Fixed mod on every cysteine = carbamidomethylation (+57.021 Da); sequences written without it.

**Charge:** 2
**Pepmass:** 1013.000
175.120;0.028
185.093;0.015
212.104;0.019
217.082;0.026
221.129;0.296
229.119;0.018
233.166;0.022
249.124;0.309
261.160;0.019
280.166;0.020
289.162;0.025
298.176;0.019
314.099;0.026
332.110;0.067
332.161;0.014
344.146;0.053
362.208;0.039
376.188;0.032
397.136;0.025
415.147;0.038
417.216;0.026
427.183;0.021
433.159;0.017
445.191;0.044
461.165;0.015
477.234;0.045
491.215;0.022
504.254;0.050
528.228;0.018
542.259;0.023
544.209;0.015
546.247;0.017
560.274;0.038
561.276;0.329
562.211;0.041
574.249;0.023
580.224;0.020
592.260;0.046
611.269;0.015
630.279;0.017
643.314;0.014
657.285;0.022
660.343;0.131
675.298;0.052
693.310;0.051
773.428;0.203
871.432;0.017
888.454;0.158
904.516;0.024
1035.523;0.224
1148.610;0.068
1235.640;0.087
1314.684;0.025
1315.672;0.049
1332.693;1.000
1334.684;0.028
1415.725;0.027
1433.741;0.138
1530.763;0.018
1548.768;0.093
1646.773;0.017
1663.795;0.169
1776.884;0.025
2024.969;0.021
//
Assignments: 175.120 -> y1; 185.093 -> int(PS); 217.082 -> int(DT); 221.129 -> a2; 229.119 -> int(ID); 233.166 -> int(FI-CO); 249.124 -> b2; 261.160 -> int(FI); 280.166 -> int(PSL-H2O); 289.162 -> y2; 298.176 -> int(PSL); 314.099 -> int(DDT-H2O); 332.110 -> int(DDT); 344.146 -> int(IDD); 362.208 -> b3; 376.188 -> int(FID); 445.191 -> int(IDDT); 477.234 -> b4; 491.215 -> int(FIDD); 504.254 -> y4; 560.274 -> int(PSLFD); 561.276 -> y5; 574.249 -> b5-H2O; 592.260 -> b5; 643.314 -> y6-NH3; 660.343 -> y6; 675.298 -> b6-H2O; 693.310 -> b6; 773.428 -> y7; 871.432 -> y8-NH3; 888.454 -> y8; 1035.523 -> y9; 1148.610 -> y10; 1235.640 -> y11; 1314.684 -> y12-H2O; 1315.672 -> y12-NH3; 1332.693 -> y12; 1415.725 -> y13-H2O; 1433.741 -> y13; 1530.763 -> y14-H2O; 1548.768 -> y14; 1646.773 -> y15-NH3; 1663.795 -> y15; 1776.884 -> y16
Best match: TFIDDTPSLFDLVGSQNR (confidence 0.99)
Modified residues: none | Formula: C89H137N23O31 | Calculated mass: 2023.9851 Da | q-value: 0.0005 | From protein: Pyruvate carboxylase (SMACR_05967, A0A8S8ZUM7) | Residues: 443-460 | Organism: Sordaria macrospora | Precursor neutral mass: 2023.985 Da | Termini: one end was not made by the enzyme | Residues the ladder does not order: T1-F2, S15-Q16

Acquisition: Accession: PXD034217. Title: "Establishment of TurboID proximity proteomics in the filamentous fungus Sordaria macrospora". Species: Sordaria macrospora. The digestion used trypsin. The instrument used was Q Exactive HF. Multiply charged fragments may be listed at their singly charged m/z, since the data were charge-deconvoluted.